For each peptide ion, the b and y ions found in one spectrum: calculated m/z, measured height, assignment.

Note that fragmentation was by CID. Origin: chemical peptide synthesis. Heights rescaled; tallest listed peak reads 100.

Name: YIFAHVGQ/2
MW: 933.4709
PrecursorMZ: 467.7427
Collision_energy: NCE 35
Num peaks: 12
204.098 2 y2
277.155 26 b2
303.166 1 y3
329.669 1 y6++
424.223 3 b3
440.225 3 y4
511.262 6 y5
632.319 2 b5
658.331 100 y6
731.388 2 b6
771.415 2 y7
788.409 3 b7

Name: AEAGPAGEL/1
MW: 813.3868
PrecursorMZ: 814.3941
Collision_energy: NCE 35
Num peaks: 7
426.198 3 b5
486.256 38 y5
497.235 18 b6
543.277 47 y6
554.257 14 b7
614.314 72 y7
683.299 100 b8

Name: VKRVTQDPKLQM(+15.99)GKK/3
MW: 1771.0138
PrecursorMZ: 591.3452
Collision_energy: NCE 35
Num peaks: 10
414.240 4 b7++
424.755 2 y7++
473.281 100 y8++
526.814 2 b9++
607.323 1 y5
720.407 8 y6
749.414 2 b13++
813.461 13 b14++
827.473 95 b7
945.555 1 y8

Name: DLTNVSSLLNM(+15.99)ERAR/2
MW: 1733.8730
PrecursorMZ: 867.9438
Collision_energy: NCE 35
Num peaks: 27
246.156 1 y2
330.166 1 b3
402.257 15 y3
444.209 2 b4
531.300 2 y4
543.277 8 b5
596.809 1 y10++
630.309 2 b6
646.343 3 y11++
678.335 1 y5
703.364 2 y12++
717.341 2 b7
753.888 3 y13++
780.888 3 b14++
792.378 11 y6
810.430 100 y14++
830.425 4 b8
905.462 1 y7
943.509 3 b9
1018.546 1 y8
1057.552 2 b10
1105.578 1 y9
1192.610 1 y10
1204.588 2 b11
1333.630 1 b12
1489.732 1 b13
1560.769 4 b14

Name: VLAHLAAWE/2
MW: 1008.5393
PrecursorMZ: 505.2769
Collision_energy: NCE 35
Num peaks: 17
148.060 9 y1
213.160 5 b2
334.140 37 y2
399.201 1 y7++
405.177 14 y3
421.256 4 b4
431.750 53 b8++
455.743 1 y8++
476.214 4 y4
534.340 5 b5
589.298 2 y5
605.377 30 b6
676.414 65 b7
726.357 2 y6
797.394 22 y7
862.493 100 b8
910.478 2 y8

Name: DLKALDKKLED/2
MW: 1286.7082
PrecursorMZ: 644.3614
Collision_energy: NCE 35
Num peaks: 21
229.118 1 b2
263.087 1 y2
357.213 4 b3
376.171 2 y3
428.250 13 b4
466.258 2 y8++
504.266 11 y4
513.321 16 b9++
530.306 32 y9++
541.334 9 b5
577.843 45 b10++
586.848 100 y10++
632.361 20 y5
656.361 14 b6
747.388 10 y6
784.456 5 b7
860.472 14 y7
912.551 9 b8
931.509 27 y8
1025.635 8 b9
1059.604 2 y9

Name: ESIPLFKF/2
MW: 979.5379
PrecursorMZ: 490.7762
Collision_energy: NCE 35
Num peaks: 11
166.086 9 y1
294.181 27 y2
326.197 100 y5++
330.166 3 b3
382.739 2 y6++
408.237 2 b7++
441.250 7 y3
554.334 3 y4
651.386 34 y5
764.471 1 y6
815.466 3 b7

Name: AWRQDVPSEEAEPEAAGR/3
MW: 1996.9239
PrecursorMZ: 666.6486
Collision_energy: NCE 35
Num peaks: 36
232.140 2 y2
300.659 17 y6++
303.178 1 y3
365.180 2 y7++
374.215 5 y4
378.693 2 b6++
414.225 2 b3
427.219 2 b7++
465.220 1 y9++
503.257 5 y5
529.741 2 y10++
535.257 5 b9++
542.283 2 b4
599.778 14 b10++
600.310 100 y6
621.784 36 y12++
635.297 46 b11++
657.310 42 b5
671.318 1 y13++
699.818 91 b12++
729.353 21 y7
756.379 40 b6
792.860 2 y15++
800.390 10 y8
812.866 4 b14++
848.384 5 b15++
853.432 1 b7
870.911 3 y16++
883.903 10 b16++
912.413 2 b17++
929.432 5 y9
940.464 2 b8
1069.506 4 b9
1198.549 2 b10
1269.586 3 b11
1398.628 9 b12

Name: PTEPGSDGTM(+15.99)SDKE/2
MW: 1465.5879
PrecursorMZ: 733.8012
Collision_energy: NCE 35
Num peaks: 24
276.155 3 y2
328.150 14 b3
391.182 1 y3
449.677 1 y8++
478.214 5 y4
482.225 1 b5
569.257 2 b6
570.230 18 y11++
625.250 5 y5
634.751 5 y12++
684.284 16 b7
685.275 7 y13++
783.319 26 y7
842.353 2 b9
898.346 7 y8
985.378 3 y9
989.388 3 b10
1042.399 5 y10
1076.420 7 b11
1139.452 100 y11
1191.447 11 b12
1268.495 8 y12
1319.542 1 b13
1369.542 3 y13

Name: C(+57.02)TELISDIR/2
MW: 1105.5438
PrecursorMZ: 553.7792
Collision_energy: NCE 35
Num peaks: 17
175.119 7 y1
245.635 3 y4++
262.086 25 b2
288.203 78 y2
391.128 30 b3
403.230 17 y3
423.240 2 y7++
490.262 100 y4
504.212 52 b4
603.346 82 y5
617.296 40 b5
704.328 7 b6
716.430 50 y6
819.355 32 b7
845.473 67 y7
932.439 5 b8
946.520 3 y8